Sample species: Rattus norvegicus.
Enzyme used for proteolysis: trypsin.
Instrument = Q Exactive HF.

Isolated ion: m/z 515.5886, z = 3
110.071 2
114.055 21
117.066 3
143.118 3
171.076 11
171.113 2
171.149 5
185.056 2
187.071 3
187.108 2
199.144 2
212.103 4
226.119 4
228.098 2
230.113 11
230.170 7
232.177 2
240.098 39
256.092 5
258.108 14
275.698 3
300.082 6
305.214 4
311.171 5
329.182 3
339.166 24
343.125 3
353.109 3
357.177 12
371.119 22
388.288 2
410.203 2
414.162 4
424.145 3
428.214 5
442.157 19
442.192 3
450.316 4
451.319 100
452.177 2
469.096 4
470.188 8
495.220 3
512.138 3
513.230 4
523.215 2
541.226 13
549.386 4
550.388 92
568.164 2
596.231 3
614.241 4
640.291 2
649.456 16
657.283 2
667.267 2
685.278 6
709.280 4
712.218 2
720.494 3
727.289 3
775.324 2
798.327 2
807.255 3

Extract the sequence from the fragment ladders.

Neutral mass 1543.744 Da (precursor m/z 515.5886, 3+).

With water plus a proton (19.018) as the starting point, the y ladder from the C-terminus reads:
y1 451.319: +432.301 = K(+304.21)
y2 550.388: +99.069 = V
y3 649.456: +99.068 = V
y4 720.494: +71.038 = A
Whole peptide (MH+) minus the last y ion: 824.26 = an unresolved gap

b series, reading in from the N-terminus, initial value a proton (1.007):
b1 114.055: +113.048 = A with the terminal +42.01
b2 171.076: +57.021 = G
b3 258.108: +87.032 = S
b4 357.177: +99.069 = V
b5 428.214: +71.037 = A

Between the cleavages of b 428.214 and y 720.494, by the precursor mass: 397.05 = an unresolved gap

Putting the steps together: (+42.01)-AGSVA{397.05}AVVK(+304.21). This is not a full sequence.

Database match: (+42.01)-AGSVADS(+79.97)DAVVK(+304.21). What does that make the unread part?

397.05 = DS(+79.97)D (calculated 397.052)
The whole peptide comes to 1543.746 Da, against 1543.744 measured.

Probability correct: 99%
Peak labels:
  114.06 b1
  143.12 int. VA-28
  171.08 b2
  171.11 int. VA
  171.15 int. VV-28
  187.07 int. AD
  187.11 int. SV
  199.14 int. VV
  230.11 a3
  240.10 b3-18
  258.11 b3
  275.70 y2^2
  305.21 cleaved tag
  329.18 a4
  339.17 b4-18
  357.18 b4
  410.20 b5-18
  428.21 b5
  451.32 y1
  469.10 int. ADS(+79.97)D
  550.39 y2
  649.46 y3
  720.49 y4
  727.29 b8-98
  798.33 b9-98
  807.26 b8-18